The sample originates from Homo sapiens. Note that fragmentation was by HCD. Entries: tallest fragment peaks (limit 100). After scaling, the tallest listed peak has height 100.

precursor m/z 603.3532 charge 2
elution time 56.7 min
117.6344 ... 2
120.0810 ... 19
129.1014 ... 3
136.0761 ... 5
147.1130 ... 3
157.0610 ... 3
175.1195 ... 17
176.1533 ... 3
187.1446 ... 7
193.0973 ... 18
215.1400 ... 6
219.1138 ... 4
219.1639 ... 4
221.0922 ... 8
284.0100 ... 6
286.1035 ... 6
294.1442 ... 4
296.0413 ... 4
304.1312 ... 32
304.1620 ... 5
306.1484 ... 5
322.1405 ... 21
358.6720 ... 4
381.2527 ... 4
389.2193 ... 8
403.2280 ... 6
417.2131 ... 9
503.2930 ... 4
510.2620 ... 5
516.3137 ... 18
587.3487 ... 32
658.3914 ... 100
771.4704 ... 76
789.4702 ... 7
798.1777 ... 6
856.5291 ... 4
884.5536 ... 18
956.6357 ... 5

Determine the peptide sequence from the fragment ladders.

Neutral precursor mass: 1204.692 Da, from m/z 603.3532 at charge 2+.

Start at 19.018 (water plus a proton) and follow the y series from the C-terminus:
y1 175.1195: +156.1017 = R
y2 304.1620: +129.0425 = E
y3 403.2280: +99.0660 = V
y4 516.3137: +113.0857 = L/I
y5 587.3487: +71.0350 = A
y6 658.3914: +71.0427 = A
y7 771.4704: +113.0790 = L/I
y8 884.5536: +113.0832 = L/I
Subtract the last y ion from the whole peptide (MH+): 321.15 = a gap, left open

For the b series, read from the N-terminus and start from a proton (1.007):
b2 221.0922: +220.0849 = a gap consistent with G + Y
b3 322.1405: +101.0483 = T

So far the sequence reads {220.0849}TLLAALVER, with masses in place of the unread parts. Each L may be isoleucine.

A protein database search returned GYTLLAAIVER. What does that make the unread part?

220.0849: GY, 220.085 by calculation
Its calculated mass is 1204.682 Da, and the precursor gives 1204.692.

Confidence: very high, 99%
Peak assignments: 658.3914: y6, 771.4704: y7, 587.3487: y5, 304.1312: b3-18, 322.1405: b3, 516.3137: y4, 884.5536: y8, 193.0973: a2, 175.1195: y1, 417.2131: b4-18, 221.0922: b2, 187.1446: int(TL-28), 215.1400: int(TL), 403.2280: y3, 136.0761: imm. Y, 304.1620: y2, 294.1442: a3